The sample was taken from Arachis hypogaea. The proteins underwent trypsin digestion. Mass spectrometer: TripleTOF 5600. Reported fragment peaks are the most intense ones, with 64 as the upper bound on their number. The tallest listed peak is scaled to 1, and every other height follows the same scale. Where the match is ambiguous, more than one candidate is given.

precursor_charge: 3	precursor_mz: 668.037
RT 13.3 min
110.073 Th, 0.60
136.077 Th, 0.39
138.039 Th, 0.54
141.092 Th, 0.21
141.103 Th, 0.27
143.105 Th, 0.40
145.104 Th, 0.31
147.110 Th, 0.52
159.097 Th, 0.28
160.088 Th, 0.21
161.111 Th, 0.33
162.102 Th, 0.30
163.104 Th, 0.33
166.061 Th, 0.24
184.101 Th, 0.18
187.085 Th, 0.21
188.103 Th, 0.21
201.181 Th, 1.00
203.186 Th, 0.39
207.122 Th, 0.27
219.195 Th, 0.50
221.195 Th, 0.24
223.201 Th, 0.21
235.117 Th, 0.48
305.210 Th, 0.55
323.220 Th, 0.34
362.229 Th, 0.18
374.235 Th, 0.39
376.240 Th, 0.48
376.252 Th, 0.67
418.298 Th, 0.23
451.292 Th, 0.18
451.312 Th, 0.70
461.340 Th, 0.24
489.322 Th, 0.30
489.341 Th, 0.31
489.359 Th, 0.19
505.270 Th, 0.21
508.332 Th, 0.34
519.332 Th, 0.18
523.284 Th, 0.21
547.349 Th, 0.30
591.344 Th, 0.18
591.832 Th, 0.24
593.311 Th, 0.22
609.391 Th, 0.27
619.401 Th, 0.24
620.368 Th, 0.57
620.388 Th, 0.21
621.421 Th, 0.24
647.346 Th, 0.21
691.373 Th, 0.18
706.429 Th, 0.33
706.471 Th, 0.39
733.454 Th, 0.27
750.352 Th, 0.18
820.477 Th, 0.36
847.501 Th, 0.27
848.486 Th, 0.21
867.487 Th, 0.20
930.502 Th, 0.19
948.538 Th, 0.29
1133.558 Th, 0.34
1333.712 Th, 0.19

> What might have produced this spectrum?
[iTRAQ8plex]-AIMINTPHNPTGK[iTRAQ8plex]
Reliability: high, 99%

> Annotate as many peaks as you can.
{"imm H": 110.073, "intact tag": 305.210, "b1": 376.252, "y1": 451.312, "a2": 461.340, "b2": 489.341, "y11+++": 505.270, "y2": 508.332, "b8++": 591.832, "y3": 609.391, "b3": 620.368, "y4": 706.429, "b4": 733.454, "y5": 820.477, "b5": 847.501, "b6": 948.538}